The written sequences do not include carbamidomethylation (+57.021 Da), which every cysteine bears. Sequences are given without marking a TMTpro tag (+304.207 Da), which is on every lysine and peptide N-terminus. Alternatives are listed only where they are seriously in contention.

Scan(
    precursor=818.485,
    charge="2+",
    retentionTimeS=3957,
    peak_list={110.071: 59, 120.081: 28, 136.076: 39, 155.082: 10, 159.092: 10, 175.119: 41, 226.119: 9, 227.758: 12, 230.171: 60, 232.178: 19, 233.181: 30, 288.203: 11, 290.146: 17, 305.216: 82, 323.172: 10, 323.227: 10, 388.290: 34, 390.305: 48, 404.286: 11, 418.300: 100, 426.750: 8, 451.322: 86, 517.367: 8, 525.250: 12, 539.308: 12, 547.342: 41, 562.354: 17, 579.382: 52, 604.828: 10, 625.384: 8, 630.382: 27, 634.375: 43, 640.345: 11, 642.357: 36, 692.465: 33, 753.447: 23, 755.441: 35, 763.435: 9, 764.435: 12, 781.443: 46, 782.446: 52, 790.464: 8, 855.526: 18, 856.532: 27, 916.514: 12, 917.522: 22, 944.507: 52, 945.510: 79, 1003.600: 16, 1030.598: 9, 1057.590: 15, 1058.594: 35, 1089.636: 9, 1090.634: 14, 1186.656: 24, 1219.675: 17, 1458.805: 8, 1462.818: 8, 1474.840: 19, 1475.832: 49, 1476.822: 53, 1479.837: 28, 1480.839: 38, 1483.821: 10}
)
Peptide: LESFYIQK
Match confidence: 99%
Mods: only the fixed ones
Matched intensity: 42%
Measured neutral mass: 1634.955 Da
Residues the ladder does not order: none
Fragment annotation:
451.322: y1
579.382: y2
692.465: y3
855.526: y4
1089.636: y6
418.300: b1
547.342: b2
634.375: b3
781.443: b4
944.507: b5
1057.590: b6
562.354: y2-NH3
763.435: b4-H2O
390.305: a1
753.447: a4
916.514: a5
120.081: immonium F
136.076: immonium Y
305.216: cleaved tag

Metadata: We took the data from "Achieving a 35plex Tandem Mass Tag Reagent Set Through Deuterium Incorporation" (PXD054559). The origin of the sample is Homo sapiens. Sample conditions: material: cells. Enzymatic digestion was performed using trypsin. Fragmentation method: HCD.